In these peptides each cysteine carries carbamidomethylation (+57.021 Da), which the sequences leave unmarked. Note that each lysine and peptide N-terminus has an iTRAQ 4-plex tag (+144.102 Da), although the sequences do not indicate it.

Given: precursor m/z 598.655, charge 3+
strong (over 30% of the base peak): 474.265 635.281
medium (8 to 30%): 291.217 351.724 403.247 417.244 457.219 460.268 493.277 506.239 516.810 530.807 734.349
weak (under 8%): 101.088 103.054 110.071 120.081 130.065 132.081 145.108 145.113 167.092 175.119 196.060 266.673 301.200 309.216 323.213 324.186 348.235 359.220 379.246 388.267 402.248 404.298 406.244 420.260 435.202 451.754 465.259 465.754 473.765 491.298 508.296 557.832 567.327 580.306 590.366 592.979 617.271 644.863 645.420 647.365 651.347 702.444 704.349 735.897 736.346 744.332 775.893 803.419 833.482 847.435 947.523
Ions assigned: y1 (175.119); y3 (435.202); y4 (506.239); y5 (635.281); y6 (734.349); y7 (847.435); y12(2+) (775.893); b3 (645.420); b3(2+) (323.213); b4 (702.444); b4(2+) (351.724); b5 (833.482); b5(2+) (417.244); b6 (947.523); b6(2+) (474.265); b7(2+) (530.807); b9(2+) (644.863); y5-18 (617.271); b6-18(2+) (465.259); b6-17(2+) (465.754); prec-17(3+) (592.979); internal KE (402.248); intact tag (145.108)
ID: VKEGMNIVEAMER [0.99]
Modifications: only the fixed ones
Formula: C70[13C]6H132N20[15N]2O23S2
Explained intensity: 57%
Backbone bonds with an ion: 10 of 12
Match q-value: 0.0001
Precursor neutral mass: 1792.943 Da
Residues the ladder does not order: K2-E3, M11-E12

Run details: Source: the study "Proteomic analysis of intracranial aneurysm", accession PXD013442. The origin of the sample is Homo sapiens. The sample: material: brain vessel tissue; groups in itraq mix: control and three intracranial aneurysm subgroups (pooled). The enzyme used for digestion was trypsin. The measurements used LTQ Orbitrap as the mass spectrometer and HCD for fragmentation.